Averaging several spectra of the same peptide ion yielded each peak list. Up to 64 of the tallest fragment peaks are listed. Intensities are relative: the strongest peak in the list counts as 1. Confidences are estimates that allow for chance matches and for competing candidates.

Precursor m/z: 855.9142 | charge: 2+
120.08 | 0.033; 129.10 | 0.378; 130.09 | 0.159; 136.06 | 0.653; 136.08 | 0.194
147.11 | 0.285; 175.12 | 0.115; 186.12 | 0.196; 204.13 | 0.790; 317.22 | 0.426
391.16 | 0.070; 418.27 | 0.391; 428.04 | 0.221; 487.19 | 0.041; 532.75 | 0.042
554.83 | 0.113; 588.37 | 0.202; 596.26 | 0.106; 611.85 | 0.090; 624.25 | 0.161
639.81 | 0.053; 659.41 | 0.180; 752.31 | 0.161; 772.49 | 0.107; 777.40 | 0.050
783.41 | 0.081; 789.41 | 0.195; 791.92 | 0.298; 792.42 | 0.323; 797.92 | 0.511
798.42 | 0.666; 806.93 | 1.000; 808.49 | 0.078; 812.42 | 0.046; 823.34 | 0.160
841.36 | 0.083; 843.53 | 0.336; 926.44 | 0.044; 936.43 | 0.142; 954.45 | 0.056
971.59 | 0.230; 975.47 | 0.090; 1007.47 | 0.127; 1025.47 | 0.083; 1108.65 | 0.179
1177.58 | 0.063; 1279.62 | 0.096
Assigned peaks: 147.11: y1; 204.13: y2; 317.22: y3; 418.27: y4; 588.37: y6; 659.41: y7; 772.49: y8; 843.53: y9; 971.59: y10; 1108.65: y11; 554.83: y11++; 611.85: y12++; 129.10: y1-H2O; 130.09: y1-NH3; 186.12: y2-H2O; 391.16: b4-H3PO4; 841.36: b8-H3PO4; 954.45: b9-H3PO4; 806.93: precursor-H3PO4++; 136.08: Y immonium
Candidates, best first:
  S[Phospho]SYANHQALAGLTLGK | toss-up, 50%
  SS[Phospho]YANHQALAGLTLGK | toss-up, 50%
Positional isomers that this scan does not fully resolve.
Source protein: NADPH-dependent 7-cyano-7-deazaguanine reductase (queF, Q46920); Species: Escherichia coli

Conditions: Sample source (organism): Escherichia coli. Precursors were fragmented using HCD.